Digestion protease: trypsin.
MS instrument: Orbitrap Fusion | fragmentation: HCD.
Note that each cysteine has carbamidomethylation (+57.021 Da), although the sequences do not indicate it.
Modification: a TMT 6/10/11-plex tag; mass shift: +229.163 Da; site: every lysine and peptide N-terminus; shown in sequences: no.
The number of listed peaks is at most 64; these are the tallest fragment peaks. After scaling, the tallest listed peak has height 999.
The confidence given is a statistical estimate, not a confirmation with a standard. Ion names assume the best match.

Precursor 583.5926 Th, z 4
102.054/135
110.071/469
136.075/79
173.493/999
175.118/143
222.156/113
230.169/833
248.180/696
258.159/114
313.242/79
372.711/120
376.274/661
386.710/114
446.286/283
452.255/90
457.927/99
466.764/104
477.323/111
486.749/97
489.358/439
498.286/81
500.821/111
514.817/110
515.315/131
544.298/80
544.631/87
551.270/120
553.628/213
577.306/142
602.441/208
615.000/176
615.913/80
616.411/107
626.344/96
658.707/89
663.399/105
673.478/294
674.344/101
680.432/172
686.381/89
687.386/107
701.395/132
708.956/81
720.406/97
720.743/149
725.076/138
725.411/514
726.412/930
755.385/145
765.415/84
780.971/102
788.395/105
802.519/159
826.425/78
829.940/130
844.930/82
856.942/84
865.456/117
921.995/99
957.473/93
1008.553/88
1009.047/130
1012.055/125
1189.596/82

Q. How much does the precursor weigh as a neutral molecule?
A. 2330.341 Da, the result of (m/z minus 1.00728) times 4.

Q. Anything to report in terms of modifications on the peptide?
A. No.

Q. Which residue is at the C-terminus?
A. K, lysine.

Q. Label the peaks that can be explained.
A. 376.274: y1+, 489.358: y2+, 602.441: y3+, 673.478: y4+, 802.519: y5+, 615.913: y7++, 680.432: y8++, 515.315: b2+, 258.159: b2++, 386.710: b4++, 486.749: b6++, 551.270: b7++, 765.415: b9++, 829.940: b10++, 553.628: b10+++, 865.456: b11++, 577.306: b11+++, 921.995: b12++, 615.000: b12+++, 498.286: b2-NH3+, 626.344: b3-NH3+, 755.385: b4-NH3+, 826.425: b5-NH3+, 856.942: b11-NH3++, 687.386: EEAK internal, 102.054: immonium E, 230.169: intact tag, 616.411: y7++ isotope

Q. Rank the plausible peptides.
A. ERQEAEEAKEALLK
Certainty: 99%